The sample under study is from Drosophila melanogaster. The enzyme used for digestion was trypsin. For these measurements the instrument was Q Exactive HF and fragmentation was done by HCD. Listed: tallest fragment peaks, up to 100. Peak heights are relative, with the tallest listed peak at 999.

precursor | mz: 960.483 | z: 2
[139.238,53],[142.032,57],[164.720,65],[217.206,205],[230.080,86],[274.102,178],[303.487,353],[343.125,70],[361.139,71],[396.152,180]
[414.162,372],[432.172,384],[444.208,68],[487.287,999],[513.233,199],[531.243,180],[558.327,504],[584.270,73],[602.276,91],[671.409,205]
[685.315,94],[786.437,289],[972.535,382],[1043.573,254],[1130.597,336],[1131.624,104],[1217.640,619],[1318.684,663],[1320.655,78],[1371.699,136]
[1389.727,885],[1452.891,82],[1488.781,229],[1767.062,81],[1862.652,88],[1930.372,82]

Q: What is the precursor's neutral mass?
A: Take the m/z, subtract 1.00728, multiply what remains by 2, and you get 1918.951 Da.

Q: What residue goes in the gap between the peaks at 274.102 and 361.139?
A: Measured gap 87.037 versus residue mass 87.032: a match to serine (S).

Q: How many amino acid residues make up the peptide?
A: Residues: 21.

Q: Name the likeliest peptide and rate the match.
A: SADSAVATSSASVDIAPAATK (99%)

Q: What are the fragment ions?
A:
487.29	y(5)
558.33	y(6)
671.41	y(7)
786.44	y(8)
972.54	y(10)
1043.57	y(11)
1130.60	y(12)
1217.64	y(13)
1318.68	y(14)
1389.73	y(15)
1488.78	y(16)
274.10	b(3)
361.14	b(4)
432.17	b(5)
531.24	b(6)
602.28	b(7)
1371.70	y(15)-18
343.13	b(4)-18
414.16	b(5)-18
513.23	b(6)-18
584.27	b(7)-18
685.32	b(8)-18

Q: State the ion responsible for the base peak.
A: The peak at m/z 487.287 belongs to y(5), i.e. the last 5 residues (PAATK), charge 1+.

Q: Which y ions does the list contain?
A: y5, y6, y7, y8, y10, y11, y12, y13, y14, y15 and y16.

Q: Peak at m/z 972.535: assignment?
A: m/z 972.535, ion y(10), the last 10 residues (SVDIAPAATK), charge 1+.